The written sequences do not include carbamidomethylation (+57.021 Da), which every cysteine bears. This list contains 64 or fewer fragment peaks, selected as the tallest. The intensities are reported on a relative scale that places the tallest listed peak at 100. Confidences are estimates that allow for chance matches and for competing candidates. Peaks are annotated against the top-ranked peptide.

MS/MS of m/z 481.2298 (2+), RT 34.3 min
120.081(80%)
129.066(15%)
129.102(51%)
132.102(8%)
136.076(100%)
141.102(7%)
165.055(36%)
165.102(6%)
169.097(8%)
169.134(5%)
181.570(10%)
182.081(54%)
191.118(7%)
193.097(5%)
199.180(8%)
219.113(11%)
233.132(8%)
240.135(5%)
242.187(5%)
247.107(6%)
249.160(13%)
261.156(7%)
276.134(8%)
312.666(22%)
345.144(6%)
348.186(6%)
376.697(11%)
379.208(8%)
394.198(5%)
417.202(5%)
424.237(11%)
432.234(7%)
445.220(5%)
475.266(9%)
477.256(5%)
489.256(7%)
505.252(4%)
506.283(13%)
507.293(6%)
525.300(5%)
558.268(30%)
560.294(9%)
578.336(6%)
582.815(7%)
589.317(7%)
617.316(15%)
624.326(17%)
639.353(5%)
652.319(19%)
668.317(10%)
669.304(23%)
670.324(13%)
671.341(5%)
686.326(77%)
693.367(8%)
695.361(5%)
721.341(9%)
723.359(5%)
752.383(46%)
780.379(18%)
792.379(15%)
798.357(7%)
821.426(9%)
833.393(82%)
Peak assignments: imm(F) (120.081); b(2) (129.066); imm(Y) (136.076); y(1) (182.081); int(AF-CO) (191.118); int(AF) (219.113); b(3) (276.134); y(2) (345.144); y(6)^2 (417.202); int(FQR) (432.234); int(FQRG) (489.256); int(QRGY) (505.252); y(4) (558.268); b(5) (560.294); a(6) (589.317); b(6) (617.316); y(5)-NH3 (669.304); y(5) (686.326); a(7) (752.383); b(7) (780.379); y(6) (833.393)
Shortlist:
* GAFQRGYY (99%)
Precursor error: -0.3 ppm
Share of listed intensity explained: 58%
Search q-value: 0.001
Taxon: Homo sapiens
Precursor neutral mass: 960.445 Da
Residues whose order the peaks leave open: G1-A2

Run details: Sample species: Homo sapiens. Digestion enzyme: chymotrypsin. Acquisition details: instrument Orbitrap Eclipse, fragmentation HCD.